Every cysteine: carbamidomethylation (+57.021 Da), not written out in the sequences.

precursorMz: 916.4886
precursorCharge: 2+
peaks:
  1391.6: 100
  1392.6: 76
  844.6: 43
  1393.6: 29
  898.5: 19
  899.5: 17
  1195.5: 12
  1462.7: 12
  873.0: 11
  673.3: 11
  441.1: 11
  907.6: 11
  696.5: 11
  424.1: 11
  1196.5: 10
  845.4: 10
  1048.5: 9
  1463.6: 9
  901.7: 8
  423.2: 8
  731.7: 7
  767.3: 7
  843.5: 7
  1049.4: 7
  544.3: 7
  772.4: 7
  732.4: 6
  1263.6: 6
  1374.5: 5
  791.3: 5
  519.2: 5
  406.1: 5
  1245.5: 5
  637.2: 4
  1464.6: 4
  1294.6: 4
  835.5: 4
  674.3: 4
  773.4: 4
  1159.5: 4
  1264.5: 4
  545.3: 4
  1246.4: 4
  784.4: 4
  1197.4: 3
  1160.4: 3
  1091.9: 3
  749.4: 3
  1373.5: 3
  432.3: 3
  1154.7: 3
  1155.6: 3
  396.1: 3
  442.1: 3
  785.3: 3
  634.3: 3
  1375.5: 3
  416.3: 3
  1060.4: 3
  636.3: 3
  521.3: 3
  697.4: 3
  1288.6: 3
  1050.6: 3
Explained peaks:
y3 +LRK	416.3
y4 +Q	544.3
y5 +E	673.3
y6 +V	772.4
y8 +EF	1048.5
y9 +F	1195.5
y10 +V	1294.6
y11 +P	1391.6
y11++	696.5
y12 +A	1462.7
y14++ +PQ	844.6
y15++ +G	873.0
b5	441.1
b7 +PV	637.2
b8 +F	784.4
b10 +EF	1060.4
b11 +V	1159.5
b12 +E	1288.6
b5-H2O	423.2
b5-NH3	424.1
b6-NH3	521.3
b8-NH3	767.3
p-H2O++	907.6
b5 13C	442.1
y5 13C	674.3
y6 13C	773.4
y8 13C	1049.4
b11 13C	1160.4
y9 13C	1196.5
y11 13C	1392.6
y12 13C	1463.6
Top candidate: SGPQAPVFEFVEQLRK
Assignment confidence: 0.99
Calculated monoisotopic mass: 1830.9628 Da | Share of listed intensity explained: 68% | Bond coverage: 11 of 15 | From protein: Fatty acid synthase (FASN, P49327) | Residues: 652-667 | Organism: Homo sapiens | Cleavage: one end was not made by the enzyme | Stretches of unproven order: P3-Q4, E9-F10, L14-K16

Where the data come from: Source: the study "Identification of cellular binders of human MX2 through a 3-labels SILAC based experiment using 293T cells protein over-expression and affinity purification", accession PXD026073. The sample derives from Homo sapiens. The sample: strain: 293T; material: cell lysate; extract: streptavidin affinity purification. The proteins had been digested by trypsin. Spectra were acquired on LTQ Orbitrap Velos. Fragment masses are of low resolution, good to about 0.5 m/z.